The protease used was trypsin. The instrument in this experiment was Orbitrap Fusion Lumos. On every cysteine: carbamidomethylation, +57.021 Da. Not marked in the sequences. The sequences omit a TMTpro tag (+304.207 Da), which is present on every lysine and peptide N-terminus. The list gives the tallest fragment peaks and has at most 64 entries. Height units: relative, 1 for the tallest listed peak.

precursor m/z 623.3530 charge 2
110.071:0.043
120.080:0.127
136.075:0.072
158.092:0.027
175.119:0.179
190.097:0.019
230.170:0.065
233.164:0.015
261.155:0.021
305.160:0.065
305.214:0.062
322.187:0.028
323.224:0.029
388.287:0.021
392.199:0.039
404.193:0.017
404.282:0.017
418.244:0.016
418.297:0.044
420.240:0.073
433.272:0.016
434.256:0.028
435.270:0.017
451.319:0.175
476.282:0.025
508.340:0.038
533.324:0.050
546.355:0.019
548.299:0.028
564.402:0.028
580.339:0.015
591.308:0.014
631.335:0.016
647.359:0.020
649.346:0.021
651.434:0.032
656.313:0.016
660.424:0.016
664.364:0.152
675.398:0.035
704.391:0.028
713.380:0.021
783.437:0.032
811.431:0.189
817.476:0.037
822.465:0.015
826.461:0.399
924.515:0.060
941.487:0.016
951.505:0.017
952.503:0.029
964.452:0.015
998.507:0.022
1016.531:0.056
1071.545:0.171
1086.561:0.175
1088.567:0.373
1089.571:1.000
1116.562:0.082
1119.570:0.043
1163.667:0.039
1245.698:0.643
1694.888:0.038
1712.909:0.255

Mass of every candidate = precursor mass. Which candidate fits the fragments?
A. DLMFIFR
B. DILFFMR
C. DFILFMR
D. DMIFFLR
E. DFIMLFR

Option A.

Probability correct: 0.85
Other possibilities: DIMFLFR, probability 0.10
Ions assigned (best match): imm F = 120.08, y1-17 = 158.09, y1 = 175.12, y2-17 = 305.16, whole tag = 305.21, y2 = 322.19, internal LMF = 392.20, y3-17 = 418.24, b1 = 420.24, y3 = 435.27, b2 = 533.32, b3 = 664.36, y5 = 713.38, a4 = 783.44, b4 = 811.43, y6 = 826.46, b5 = 924.52, parent = 1245.70